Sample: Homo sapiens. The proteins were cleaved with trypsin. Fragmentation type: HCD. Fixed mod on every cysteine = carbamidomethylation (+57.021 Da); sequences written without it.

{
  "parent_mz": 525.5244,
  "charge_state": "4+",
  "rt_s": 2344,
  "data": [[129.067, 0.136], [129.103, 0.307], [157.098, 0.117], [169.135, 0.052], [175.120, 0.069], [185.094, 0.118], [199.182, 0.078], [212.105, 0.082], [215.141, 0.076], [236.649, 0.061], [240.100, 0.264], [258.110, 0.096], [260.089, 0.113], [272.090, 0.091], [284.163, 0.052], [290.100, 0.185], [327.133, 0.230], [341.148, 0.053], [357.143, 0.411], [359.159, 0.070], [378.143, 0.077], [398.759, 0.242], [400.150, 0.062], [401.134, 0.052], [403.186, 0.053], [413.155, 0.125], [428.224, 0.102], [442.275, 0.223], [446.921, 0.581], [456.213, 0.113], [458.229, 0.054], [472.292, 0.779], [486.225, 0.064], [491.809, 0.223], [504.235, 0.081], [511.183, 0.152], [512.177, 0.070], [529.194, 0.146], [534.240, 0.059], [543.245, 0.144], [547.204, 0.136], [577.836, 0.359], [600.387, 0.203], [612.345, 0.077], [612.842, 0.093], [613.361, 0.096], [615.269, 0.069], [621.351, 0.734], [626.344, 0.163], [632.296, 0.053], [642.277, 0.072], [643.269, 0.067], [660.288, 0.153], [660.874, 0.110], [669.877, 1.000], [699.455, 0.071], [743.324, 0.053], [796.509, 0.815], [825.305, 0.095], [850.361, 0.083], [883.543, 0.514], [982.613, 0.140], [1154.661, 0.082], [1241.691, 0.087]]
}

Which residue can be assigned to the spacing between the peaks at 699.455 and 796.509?
The gap is 97.054, which matches proline (P), residue mass 97.053.

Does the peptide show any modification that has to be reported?
None.

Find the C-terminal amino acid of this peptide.
R (arginine).

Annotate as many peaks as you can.
175.12 [y1 +R], 472.29 [y4 +PLS], 236.65 [y4²⁺], 600.39 [y5 +K], 699.46 [y6 +V], 796.51 [y7 +P], 398.76 [y7²⁺], 883.54 [y8 +S], 442.28 [y8²⁺], 982.61 [y9 +V], 491.81 [y9²⁺], 1154.66 [y11 +GD], 577.84 [y11²⁺], 1241.69 [y12 +S], 621.35 [y12²⁺], 669.88 [y13²⁺ +P], 446.92 [y13³⁺], 258.11 [b2 +EQ], 547.20 [b5 +SSD], 660.29 [b6 +L], 612.35 [y12-H2O²⁺], 612.84 [y12-NH3²⁺], 660.87 [y13-H2O²⁺], 240.10 [b2-H2O], 327.13 [b3-H2O], 529.19 [b5-H2O], 642.28 [b6-H2O], 743.32 [b7-H2O], 632.30 [a6], 157.10 [internal-PS-CO], 185.09 [internal-PS], 215.14 [internal-LT], 260.09 [internal-SGD], 272.09 [internal-SSD-H2O], 284.16 [internal-VSP], 290.10 [internal-SSD], 357.14 [internal-PSGD], 359.16 [internal-SGDV], 403.19 [internal-SSDL], 456.21 [internal-PSGDV], 543.25 [internal-PSGDVS]

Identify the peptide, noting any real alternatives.
EQSSDLTPSGDVSPVKPLSR (near certain, 99%)

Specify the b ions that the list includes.
b2, b5 and b6.

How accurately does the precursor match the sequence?
Calc. m/z 525.5208, error +6.8 ppm.

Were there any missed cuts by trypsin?
None present.